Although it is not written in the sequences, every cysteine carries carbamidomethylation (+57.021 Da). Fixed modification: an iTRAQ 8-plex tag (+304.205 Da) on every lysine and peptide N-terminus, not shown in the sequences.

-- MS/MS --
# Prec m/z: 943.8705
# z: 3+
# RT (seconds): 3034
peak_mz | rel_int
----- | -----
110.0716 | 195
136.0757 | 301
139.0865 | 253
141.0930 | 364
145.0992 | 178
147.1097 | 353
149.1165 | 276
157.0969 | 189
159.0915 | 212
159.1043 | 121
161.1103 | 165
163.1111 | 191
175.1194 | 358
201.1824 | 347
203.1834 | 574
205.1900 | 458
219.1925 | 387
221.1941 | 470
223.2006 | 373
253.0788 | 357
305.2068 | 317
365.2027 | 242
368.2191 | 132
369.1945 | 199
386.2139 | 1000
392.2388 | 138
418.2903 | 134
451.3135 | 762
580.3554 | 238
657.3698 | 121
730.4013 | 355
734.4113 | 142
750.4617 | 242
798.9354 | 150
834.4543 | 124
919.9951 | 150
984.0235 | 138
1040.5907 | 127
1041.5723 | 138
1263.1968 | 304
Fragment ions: y1 +K 451.3135, y2 +E 580.3554, y4 +GL 750.4617, b1 +S 392.2388, b8^2+ 734.4113, b9^2+ +E 798.9354, b11^2+ +IE 919.9951, b12^2+ +Q 984.0235, y10-H2O^2+ 730.4013
Proposed peptides: {"SLSQEAKDEIEQLGLEK": 0.99}
Calculated mass: 2828.5899 Da
Error: -0.1 ppm
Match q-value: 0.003

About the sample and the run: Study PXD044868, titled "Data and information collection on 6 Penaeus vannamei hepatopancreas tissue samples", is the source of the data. This one is from Penaeus vannamei. Conditions of this sample: material: hepatopancreas; treatment: white spot syndrome virus infection; time: 12 h post infection. Enzyme used for proteolysis: trypsin. Which instrument? Q Exactive HF.